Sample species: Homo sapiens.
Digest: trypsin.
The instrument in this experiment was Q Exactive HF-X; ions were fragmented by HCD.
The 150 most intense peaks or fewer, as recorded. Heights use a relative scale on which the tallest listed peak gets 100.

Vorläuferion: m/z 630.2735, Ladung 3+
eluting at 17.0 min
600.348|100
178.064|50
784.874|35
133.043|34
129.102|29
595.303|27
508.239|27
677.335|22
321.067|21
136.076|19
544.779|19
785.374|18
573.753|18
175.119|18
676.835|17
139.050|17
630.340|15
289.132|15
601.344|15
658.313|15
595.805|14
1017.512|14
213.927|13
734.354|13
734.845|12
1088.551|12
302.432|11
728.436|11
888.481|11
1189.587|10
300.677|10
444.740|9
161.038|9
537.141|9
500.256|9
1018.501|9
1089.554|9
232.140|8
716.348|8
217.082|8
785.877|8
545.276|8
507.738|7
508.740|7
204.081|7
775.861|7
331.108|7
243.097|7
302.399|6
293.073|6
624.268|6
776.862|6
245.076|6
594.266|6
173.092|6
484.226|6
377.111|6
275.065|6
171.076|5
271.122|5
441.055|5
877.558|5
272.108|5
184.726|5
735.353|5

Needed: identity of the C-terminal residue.
Arginine, symbol R.

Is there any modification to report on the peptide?
Yes, this peptide has carbamidomethylation on C1, carbamidomethylation on C2 and carbamidomethylation on C9.

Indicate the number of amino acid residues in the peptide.
Peptide length = 15 residues.

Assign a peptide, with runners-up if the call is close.
C(+57.02)C(+57.02)TDYTAEC(+57.02)KPQVTR (99%)

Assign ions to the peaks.
- 133.04: a1+
- 136.08: Y immonium
- 173.09: TA internal
- 175.12: y1+
- 217.08: TD internal
- 289.13: C(+57.02)K internal
- 293.07: a2+
- 300.68: y5++
- 321.07: b2+
- 377.11: C(+57.02)TD internal
- 444.74: y7++
- 500.26: y8-H2O++
- 537.14: b4+
- 544.78: y9++
- 545.28: y9++ 13C
- 595.30: y10++
- 595.81: y10++ 13C
- 600.35: y5+
- 624.27: precursor-H2O+++
- 676.84: y11++
- 677.34: y11++ 13C
- 728.44: y6+
- 734.35: y12++
- 775.86: y13-H2O++
- 784.87: y13++
- 785.37: y13++ 13C
- 785.88: y13++ 13C2
- 888.48: y7+
- 1017.51: y8+
- 1088.55: y9+
- 1089.55: y9+ 13C
- 1189.59: y10+

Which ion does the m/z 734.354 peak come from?
m/z 734.354 = y12++; the last 12 residues (DYTAECKPQVTR), charge 2+.

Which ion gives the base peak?
At m/z 600.348: y5+, corresponding to the last 5 residues (PQVTR), charge 1+.

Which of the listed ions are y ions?
y1, y5, y6, y7, y8, y9, y10, y11, y12 and y13.

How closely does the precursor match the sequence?
The calculated value is m/z 630.2711, and the resulting error is +3.9 ppm.